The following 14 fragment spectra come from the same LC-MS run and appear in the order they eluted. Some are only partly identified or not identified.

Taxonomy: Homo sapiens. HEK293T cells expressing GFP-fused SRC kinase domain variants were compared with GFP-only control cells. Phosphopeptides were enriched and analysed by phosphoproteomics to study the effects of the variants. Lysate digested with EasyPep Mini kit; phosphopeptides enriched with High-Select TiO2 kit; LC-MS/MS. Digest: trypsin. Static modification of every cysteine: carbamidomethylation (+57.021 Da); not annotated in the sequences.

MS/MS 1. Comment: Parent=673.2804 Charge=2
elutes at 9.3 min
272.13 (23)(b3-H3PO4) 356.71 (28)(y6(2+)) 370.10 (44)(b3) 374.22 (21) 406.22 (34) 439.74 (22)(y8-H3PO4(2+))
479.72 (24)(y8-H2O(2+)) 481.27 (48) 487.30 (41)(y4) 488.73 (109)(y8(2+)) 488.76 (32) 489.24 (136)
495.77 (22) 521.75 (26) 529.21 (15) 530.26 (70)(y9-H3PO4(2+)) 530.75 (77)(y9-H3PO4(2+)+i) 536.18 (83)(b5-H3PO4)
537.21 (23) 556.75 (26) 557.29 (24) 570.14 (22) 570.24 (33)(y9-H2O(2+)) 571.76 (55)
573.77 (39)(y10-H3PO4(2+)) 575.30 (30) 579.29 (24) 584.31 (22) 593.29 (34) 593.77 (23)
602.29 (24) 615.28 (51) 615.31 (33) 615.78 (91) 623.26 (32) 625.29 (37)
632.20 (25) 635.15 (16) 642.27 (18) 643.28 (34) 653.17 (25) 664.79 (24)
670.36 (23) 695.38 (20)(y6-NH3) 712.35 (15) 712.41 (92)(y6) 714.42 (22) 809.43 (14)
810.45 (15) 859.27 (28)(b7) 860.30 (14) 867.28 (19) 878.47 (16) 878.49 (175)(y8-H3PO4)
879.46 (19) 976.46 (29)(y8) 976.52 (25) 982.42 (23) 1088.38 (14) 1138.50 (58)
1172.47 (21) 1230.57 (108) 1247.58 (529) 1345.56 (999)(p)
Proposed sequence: TST(ph)PS(ph)PQPSKR, probability 90% or TS(ph)TPS(ph)PQPSKR, probability 5%
PTMs: phosphorylation on T3 and phosphorylation on S5
Precursor error: -1.0 ppm
Intensity explained: 50%
Observed mass: 1344.546 Da
Order not shown by the fragments: T1-T3, P4-S5, P6-Q7, P8-R11

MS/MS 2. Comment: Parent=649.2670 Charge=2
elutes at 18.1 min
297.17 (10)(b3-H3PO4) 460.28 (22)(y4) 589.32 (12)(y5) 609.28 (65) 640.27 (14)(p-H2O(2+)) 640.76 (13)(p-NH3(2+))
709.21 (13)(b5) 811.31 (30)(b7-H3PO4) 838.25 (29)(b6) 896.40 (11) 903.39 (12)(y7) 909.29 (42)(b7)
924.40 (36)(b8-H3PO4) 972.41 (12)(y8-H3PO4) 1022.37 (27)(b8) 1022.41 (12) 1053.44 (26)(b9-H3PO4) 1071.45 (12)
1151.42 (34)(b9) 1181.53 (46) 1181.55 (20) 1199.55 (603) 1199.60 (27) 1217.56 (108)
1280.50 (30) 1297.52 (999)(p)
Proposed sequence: RAS(ph)AY(ph)EALEK, probability 90%
PTMs: phosphorylation on S3 and phosphorylation on Y5
Precursor error: +3.2 ppm
Intensity explained: 59%
Observed mass: 1296.519 Da
Order not shown by the fragments: R1-S3, A4-Y5

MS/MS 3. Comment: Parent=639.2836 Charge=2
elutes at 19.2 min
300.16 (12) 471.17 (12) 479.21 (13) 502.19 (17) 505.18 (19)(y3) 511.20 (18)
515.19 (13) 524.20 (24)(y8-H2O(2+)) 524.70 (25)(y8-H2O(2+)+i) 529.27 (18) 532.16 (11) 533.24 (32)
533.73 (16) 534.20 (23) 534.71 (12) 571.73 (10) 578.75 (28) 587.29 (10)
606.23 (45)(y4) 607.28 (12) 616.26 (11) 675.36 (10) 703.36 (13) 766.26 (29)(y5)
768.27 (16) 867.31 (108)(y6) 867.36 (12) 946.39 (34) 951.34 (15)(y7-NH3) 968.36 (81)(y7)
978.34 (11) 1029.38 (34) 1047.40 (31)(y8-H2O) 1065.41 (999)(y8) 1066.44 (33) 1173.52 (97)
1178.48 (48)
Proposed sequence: VIPTTCTY(ph)SR, probability 99%
PTMs: phosphorylation on Y8
Precursor error: +0.3 ppm
Intensity explained: 70%
Observed mass: 1276.553 Da
Order not shown by the fragments: V1-I2, Y8-R10

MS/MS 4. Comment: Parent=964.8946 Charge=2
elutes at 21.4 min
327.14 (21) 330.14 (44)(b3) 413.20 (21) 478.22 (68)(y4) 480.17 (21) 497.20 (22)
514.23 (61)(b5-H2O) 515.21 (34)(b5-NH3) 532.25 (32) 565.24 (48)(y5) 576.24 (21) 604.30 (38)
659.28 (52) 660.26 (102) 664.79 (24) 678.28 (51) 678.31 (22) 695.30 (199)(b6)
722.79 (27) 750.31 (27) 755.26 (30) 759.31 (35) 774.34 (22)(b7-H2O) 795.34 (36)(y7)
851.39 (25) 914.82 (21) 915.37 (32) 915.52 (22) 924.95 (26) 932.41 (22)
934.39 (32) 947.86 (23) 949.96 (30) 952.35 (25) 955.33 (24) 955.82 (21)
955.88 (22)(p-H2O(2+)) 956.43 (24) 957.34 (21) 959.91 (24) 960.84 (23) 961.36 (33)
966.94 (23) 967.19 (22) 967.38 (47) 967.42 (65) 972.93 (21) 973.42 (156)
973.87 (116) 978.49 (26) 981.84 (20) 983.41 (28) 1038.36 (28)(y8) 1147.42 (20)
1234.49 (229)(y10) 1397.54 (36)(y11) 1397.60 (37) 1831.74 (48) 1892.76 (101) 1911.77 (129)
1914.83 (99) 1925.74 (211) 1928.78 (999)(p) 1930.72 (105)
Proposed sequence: NQSTTYPVY(ph)TESTDDK, probability 90%
PTMs: phosphorylation on Y9
Precursor error: +1.1 ppm
Intensity explained: 45%
Observed mass: 1927.775 Da
Order not shown by the fragments: N1-S3, P7-V8, T10-E11, T13-K16

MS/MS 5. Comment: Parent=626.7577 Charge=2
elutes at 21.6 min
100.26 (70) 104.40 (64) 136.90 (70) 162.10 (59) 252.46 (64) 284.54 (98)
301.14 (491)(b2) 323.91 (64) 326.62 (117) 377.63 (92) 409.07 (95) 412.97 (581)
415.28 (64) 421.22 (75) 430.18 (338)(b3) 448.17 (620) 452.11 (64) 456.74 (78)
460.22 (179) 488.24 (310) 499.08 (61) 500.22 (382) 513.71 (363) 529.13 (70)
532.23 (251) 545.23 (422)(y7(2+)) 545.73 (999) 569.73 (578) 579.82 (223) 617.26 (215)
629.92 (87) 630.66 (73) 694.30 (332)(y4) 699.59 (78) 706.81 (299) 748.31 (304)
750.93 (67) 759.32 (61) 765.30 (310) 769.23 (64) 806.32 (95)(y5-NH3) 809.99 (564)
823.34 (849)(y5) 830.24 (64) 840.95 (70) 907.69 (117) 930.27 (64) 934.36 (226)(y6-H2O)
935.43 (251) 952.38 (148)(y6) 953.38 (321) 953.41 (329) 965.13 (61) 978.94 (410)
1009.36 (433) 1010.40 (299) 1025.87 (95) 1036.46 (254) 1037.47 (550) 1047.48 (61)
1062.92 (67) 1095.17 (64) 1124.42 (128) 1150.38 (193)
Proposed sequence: YHEEYLY(ph)R, probability 65% or YHEEY(ph)LYR, probability 35%
Observed mass: 1251.501 Da

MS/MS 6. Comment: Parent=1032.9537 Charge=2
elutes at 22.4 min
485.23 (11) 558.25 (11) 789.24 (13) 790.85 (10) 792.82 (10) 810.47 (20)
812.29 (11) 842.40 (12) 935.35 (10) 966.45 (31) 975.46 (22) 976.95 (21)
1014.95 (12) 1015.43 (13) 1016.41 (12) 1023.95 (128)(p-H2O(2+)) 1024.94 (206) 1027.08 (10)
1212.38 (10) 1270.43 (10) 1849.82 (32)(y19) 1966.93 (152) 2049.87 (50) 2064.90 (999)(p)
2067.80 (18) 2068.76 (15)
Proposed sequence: QSSGPGASSGTS(ph)GDHGELVVR, probability 15% or QSSGPGAS(ph)SGTSGDHGELVVR, probability 10% or QSSGPGASS(ph)GTSGDHGELVVR, probability 10% or QSS(ph)GPGASSGTSGDHGELVVR, probability 10%
Observed mass: 2063.893 Da

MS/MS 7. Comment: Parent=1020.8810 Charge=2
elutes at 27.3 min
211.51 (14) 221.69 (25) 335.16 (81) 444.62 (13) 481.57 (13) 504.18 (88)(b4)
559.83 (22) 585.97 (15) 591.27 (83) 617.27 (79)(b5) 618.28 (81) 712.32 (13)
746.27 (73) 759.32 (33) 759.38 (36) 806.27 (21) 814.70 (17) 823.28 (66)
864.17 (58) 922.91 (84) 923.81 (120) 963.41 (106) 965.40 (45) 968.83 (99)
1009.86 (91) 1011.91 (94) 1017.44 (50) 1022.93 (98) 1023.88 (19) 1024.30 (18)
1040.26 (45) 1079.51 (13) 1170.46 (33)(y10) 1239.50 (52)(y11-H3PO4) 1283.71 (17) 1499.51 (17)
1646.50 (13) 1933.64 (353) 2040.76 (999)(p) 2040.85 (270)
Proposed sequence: MNEEISS(ph)DSESES(ph)LAPR, probability 35% or MNEEISS(ph)DSES(ph)ESLAPR, probability 20% or MNEEISS(ph)DS(ph)ESESLAPR, probability 10% or MNEEIS(ph)SDSESES(ph)LAPR, probability 5%
Observed mass: 2039.747 Da

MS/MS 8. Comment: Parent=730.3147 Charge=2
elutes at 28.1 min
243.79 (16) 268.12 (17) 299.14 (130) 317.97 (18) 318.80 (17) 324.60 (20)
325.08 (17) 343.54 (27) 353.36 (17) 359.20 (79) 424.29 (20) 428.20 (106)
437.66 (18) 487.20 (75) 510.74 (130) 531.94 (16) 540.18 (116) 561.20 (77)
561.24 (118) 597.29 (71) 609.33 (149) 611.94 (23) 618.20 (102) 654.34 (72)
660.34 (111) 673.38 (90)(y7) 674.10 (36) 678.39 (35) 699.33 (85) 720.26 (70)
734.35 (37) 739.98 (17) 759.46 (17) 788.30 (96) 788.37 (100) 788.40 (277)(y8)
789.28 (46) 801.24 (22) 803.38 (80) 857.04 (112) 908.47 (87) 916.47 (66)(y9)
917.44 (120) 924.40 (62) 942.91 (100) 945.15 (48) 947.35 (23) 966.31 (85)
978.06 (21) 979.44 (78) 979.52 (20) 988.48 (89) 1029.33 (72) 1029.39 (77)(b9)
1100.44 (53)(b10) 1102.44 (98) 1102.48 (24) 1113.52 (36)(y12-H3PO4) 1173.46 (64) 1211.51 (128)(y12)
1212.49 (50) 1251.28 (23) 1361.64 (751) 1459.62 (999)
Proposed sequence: TFGS(ph)AQDLEAAGGR, probability 85%
PTMs: phosphorylation on S4
Precursor error: +0.6 ppm
Intensity explained: 12%
Observed mass: 1458.615 Da
Order not shown by the fragments: T1-F2, G3-A5, L8-E9, A11-R14

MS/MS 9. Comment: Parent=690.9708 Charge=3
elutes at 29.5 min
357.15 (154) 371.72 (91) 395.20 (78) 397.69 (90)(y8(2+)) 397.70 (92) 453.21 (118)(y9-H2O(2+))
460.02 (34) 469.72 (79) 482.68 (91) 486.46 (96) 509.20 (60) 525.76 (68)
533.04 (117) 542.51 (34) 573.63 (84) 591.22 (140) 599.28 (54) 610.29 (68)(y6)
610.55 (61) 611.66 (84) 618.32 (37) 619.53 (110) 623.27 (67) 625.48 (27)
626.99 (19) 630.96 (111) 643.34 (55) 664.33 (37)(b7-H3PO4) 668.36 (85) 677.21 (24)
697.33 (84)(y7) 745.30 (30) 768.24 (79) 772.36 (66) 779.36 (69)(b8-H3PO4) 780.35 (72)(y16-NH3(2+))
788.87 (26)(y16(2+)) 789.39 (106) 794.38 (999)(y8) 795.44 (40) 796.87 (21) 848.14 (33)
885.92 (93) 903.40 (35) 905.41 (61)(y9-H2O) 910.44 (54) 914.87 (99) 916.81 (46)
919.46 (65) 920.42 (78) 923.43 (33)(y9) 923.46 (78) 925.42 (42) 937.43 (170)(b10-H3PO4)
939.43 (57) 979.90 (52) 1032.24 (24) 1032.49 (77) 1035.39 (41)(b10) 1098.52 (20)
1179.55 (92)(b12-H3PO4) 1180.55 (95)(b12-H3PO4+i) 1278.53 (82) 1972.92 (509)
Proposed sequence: T(ph)PTDPGLDSALEPSGDPHGK, probability 75% or TPT(ph)DPGLDSALEPSGDPHGK, probability 5%
Observed mass: 2069.891 Da

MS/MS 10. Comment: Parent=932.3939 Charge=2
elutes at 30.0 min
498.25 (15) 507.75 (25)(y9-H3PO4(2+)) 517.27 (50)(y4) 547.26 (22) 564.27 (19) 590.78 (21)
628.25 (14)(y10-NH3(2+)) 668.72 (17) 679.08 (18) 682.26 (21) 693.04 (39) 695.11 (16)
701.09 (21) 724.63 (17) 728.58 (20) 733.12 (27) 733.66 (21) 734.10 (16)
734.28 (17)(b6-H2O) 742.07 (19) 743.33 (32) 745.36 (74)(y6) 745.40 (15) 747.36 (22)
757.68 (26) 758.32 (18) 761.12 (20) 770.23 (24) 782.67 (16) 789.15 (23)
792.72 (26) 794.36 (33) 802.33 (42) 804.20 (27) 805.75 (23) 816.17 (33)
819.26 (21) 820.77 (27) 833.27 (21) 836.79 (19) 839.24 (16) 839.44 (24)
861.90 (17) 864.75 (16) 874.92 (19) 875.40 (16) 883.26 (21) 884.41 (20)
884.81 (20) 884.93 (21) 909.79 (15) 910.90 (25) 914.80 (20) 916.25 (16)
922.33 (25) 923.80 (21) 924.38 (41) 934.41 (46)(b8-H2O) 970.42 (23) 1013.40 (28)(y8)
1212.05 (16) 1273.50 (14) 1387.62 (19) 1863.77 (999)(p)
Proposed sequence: YVSQNCVTS(ph)PMNIDR, probability 60% or YVSQNCVT(ph)SPMNIDR, probability 30%
Observed mass: 1862.773 Da

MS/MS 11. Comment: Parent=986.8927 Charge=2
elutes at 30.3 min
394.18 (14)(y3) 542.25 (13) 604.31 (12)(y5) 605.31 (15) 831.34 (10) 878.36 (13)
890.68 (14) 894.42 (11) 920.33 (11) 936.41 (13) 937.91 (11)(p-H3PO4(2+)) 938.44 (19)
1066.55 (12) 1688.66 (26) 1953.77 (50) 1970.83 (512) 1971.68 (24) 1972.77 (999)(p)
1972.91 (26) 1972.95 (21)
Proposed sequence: S(ph)LNYCGHIYT(ph)PISCK, probability 25% or SLNYCGHIY(ph)T(ph)PISCK, probability 10% or S(ph)LNY(ph)CGHIYTPISCK, probability 5% or SLNY(ph)CGHIYT(ph)PISCK, probability 5%
Observed mass: 1971.771 Da

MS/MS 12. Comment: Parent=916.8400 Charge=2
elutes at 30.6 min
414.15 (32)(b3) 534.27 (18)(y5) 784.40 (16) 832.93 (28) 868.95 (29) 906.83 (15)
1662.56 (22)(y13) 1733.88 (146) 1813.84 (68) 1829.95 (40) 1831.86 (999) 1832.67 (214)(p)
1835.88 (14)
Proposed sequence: GLY(ph)EDCSSCFQAMGK, probability 50%
Observed mass: 1831.665 Da

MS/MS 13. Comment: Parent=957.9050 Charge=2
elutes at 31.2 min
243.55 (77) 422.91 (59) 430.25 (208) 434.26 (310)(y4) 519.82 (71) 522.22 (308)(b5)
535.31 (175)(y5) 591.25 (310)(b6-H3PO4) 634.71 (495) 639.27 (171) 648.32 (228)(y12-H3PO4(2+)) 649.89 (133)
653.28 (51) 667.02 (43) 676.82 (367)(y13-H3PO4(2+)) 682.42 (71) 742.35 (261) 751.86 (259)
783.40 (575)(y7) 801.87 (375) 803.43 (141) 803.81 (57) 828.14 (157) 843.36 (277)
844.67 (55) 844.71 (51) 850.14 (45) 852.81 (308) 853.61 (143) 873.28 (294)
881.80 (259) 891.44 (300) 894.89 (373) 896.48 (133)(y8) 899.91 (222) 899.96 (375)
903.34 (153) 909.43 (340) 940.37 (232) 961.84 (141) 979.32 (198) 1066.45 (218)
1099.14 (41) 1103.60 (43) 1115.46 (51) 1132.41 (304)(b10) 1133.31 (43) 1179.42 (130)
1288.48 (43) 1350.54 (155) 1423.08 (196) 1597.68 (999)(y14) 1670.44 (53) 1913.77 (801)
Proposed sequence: ETSFGS(ph)SENITM(ox)TSLSK, probability 70% or ETSFGSS(ph)ENITM(ox)TSLSK, probability 30%
Observed mass: 1913.795 Da

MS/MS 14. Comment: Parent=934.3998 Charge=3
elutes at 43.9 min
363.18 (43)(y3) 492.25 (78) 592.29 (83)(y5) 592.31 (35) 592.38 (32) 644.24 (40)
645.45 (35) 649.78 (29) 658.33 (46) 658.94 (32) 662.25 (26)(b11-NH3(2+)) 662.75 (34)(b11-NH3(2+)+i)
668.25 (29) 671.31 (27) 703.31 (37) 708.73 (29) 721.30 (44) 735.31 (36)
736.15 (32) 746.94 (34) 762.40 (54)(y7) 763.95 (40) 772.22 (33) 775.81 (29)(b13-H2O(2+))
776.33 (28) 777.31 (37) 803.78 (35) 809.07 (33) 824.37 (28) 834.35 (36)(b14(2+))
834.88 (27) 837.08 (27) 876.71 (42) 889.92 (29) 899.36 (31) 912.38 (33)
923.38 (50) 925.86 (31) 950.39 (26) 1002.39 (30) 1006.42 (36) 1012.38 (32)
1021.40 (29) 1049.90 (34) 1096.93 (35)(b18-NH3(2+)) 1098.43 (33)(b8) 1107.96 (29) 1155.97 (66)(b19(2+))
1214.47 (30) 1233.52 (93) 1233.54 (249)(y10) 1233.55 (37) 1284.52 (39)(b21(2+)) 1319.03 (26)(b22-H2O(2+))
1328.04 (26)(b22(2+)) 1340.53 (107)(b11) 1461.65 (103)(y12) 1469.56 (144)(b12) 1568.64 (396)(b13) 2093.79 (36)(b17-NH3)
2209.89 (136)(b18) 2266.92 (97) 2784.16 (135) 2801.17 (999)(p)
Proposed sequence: FDLVY(ph)HNENGAEVVEY(ph)AVTQESK, probability 99%
PTMs: phosphorylation on Y5 and phosphorylation on Y16
Precursor error: +3.8 ppm
Intensity explained: 61%
Observed mass: 2800.178 Da
Order not shown by the fragments: F1-E8, N9-A11, E15-Y16, A17-V18